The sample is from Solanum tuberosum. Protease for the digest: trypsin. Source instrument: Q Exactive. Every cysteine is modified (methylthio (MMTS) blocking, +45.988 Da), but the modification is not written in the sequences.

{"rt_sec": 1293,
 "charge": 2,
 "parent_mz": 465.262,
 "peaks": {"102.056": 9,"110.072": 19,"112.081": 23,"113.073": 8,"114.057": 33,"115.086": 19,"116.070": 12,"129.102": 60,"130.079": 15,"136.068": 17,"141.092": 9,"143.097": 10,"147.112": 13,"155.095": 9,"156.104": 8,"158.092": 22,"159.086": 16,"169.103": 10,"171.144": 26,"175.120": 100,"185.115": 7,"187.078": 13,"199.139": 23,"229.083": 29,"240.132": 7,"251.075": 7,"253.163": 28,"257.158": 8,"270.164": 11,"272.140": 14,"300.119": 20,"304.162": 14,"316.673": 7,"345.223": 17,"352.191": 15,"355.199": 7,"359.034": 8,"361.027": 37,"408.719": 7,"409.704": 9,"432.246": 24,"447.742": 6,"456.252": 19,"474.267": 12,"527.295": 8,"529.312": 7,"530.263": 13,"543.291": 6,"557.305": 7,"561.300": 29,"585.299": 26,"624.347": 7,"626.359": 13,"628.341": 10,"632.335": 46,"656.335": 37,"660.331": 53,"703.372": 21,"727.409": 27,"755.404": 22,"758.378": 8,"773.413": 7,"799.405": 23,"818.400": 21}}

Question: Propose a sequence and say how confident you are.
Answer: IRGEEAVR 99%

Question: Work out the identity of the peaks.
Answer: 102.056: immonium E | 158.092: y1-NH3+ | 175.120: y1+ | 253.163: b2-NH3+ | 257.158: y2-NH3+ | 345.223: y3+ | 408.719: y7++ | 456.252: b4+ | 474.267: y4+ | 557.305: a5+ | 585.299: b5+ | 628.341: a6+ | 656.335: b6+ | 660.331: y6+ | 727.409: a7+ | 755.404: b7+ | 799.405: y7-NH3+